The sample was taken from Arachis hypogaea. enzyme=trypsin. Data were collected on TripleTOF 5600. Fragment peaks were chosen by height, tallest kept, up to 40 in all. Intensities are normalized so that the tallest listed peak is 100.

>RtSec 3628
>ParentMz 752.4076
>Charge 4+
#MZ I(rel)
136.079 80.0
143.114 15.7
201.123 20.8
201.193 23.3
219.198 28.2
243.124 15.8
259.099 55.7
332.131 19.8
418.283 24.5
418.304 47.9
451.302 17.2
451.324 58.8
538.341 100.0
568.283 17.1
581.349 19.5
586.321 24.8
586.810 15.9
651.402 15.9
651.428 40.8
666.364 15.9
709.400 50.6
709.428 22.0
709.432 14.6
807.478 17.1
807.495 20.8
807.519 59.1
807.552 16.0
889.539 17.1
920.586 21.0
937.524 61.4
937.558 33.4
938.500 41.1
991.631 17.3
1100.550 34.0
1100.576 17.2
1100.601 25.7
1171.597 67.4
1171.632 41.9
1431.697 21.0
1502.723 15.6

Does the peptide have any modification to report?
Yes. Modification(s): an iTRAQ 8-plex tag on the N-terminus and an iTRAQ 8-plex tag on K23.

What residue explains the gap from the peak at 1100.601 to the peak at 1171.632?
The observed gap, 71.031, agrees with the residue mass of alanine (A), 71.037.

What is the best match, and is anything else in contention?
[+304.2054]-LYQVEYAMEAIGNAGTAIGVLSK[+304.2054] - 99%

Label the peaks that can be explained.
  538.34 y2
  937.52 b5
  807.52 y5
  451.32 y1
  418.30 b1
  1171.63 b7
  651.43 y3
  1100.60 b6
  709.43 b3
  920.59 y6
  1431.70 b9
  201.12 int. LS
  581.35 b2
  991.63 y7
  1502.72 b10

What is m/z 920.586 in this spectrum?
Identity of m/z 920.586: y6 - the last 6 residues (IGVLSK), charge 1+.

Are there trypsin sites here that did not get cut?
The peptide contains none.

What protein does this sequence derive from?
Proteasome subunit alpha type (Ahy_B04g071125, A0A444ZK37), residues 18 to 40.

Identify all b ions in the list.
b1, b2, b3, b5, b6, b7, b9 and b10.